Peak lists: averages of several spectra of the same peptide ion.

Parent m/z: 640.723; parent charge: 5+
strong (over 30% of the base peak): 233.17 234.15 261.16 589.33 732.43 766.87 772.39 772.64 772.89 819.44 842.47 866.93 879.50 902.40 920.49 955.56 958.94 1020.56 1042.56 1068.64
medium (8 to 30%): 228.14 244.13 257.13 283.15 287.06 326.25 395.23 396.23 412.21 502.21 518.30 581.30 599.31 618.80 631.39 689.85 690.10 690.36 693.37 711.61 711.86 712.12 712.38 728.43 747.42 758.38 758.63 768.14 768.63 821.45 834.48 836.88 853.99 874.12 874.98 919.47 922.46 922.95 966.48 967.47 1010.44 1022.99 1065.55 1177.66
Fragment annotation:
| m/z | ion |
|---|---|
| 879.50 | y8+ |
| 732.43 | y7+ |
| 1042.56 | y9+ |
| 958.94 | b16++ |
| 234.15 | y2+ |
| 631.39 | y6+ |
| 518.30 | y5+ |
| 1010.44 | b9+ |
| 919.47 | y23+++ |
Putative peptide: LGWSHGDQEIFTREEMIKYFTLNAVSK
Conf.: 0.90
Other contenders: none close
Source protein: Glutamate--tRNA ligase (gltX, P04805)

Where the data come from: Biological source: Escherichia coli. Fragmentation mode: HCD.